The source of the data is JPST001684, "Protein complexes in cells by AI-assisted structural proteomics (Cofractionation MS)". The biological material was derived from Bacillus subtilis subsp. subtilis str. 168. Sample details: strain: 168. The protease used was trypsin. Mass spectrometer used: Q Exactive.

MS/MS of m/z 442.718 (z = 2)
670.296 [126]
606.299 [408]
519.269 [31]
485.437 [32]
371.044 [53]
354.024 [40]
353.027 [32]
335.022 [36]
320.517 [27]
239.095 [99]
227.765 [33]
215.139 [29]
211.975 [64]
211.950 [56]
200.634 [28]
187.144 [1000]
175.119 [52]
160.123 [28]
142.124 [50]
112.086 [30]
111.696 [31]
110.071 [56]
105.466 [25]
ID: TISNFM(ox)R
Match probability: 75%
Other contenders: anything else (25%)
Identified fragments:
m/z 112.086: R-17 immonium
m/z 175.119: y1
m/z 187.144: a2
m/z 215.139: b2
m/z 519.269: y4-64
m/z 606.299: y5-64
m/z 670.296: y5